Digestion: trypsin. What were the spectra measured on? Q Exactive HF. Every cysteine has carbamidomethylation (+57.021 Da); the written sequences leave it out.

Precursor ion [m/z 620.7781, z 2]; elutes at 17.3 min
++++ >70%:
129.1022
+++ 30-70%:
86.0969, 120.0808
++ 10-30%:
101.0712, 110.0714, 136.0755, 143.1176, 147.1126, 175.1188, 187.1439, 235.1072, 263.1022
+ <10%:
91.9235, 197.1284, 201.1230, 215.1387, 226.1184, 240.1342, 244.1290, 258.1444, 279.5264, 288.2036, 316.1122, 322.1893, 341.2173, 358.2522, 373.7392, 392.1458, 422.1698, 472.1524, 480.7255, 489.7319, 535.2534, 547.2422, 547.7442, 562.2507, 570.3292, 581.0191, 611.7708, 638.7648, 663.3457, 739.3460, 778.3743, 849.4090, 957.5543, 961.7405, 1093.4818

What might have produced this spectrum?
FDEADKLCDK - 99%

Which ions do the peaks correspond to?
86.0969 → imm. L/I
120.0808 → imm. F
129.1022 → y1-H2O
147.1126 → y1
235.1072 → a2
244.1290 → y2-H2O
263.1022 → b2
316.1122 → internal DEA
392.1458 → b3
422.1698 → y3
480.7255 → y8-H2O++
489.7319 → y8++
535.2534 → y4
547.2422 → y9++
547.7442 → y9++ isotope
611.7708 → precursor-H2O++
663.3457 → y5
778.3743 → y6
849.4090 → y7
1093.4818 → y9

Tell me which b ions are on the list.
b2 and b3.

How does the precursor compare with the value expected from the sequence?
m/z (calc) = 620.7794; error = -2.0 ppm.

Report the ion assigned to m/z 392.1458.
m/z 392.1458 corresponds to b3, i.e. the first 3 residues (FDE), charge 1+.

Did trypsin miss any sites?
Missed sites: 1, after K6.